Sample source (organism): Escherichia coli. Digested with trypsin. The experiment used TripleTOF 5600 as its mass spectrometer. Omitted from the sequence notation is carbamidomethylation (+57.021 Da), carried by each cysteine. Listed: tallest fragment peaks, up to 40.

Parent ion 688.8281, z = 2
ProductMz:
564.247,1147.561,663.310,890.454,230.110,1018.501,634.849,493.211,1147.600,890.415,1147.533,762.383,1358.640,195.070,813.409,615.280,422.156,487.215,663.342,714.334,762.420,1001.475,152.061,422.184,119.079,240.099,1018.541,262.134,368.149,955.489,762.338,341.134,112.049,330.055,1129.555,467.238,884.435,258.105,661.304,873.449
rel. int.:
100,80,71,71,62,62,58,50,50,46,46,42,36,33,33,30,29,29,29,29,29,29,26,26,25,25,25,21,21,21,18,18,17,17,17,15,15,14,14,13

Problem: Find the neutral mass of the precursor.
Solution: The calculation (m/z − 1.00728) × 2 returns 1375.642 Da.

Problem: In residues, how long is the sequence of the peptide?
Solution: 12 amino acid residues.

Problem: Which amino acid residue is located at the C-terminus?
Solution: K (lysine).

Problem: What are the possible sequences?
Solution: TQEQQVVAACDK 99%

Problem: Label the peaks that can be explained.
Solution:
230.110  b2
487.215  b4
493.211  y4
564.247  y5
615.280  b5
663.310  y6
714.334  b6
762.383  y7
813.409  b7
884.435  b8
890.454  y8
955.489  b9
1001.475  y9-NH3
1018.501  y9
1147.533  y10

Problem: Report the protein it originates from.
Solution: Transaldolase A (talA, P0A869), residues 64 to 75.

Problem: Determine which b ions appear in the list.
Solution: b2, b4, b5, b6, b7, b8 and b9.

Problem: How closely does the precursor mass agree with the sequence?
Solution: Referenced to the computed m/z of 688.8274, the error is +1.1 ppm.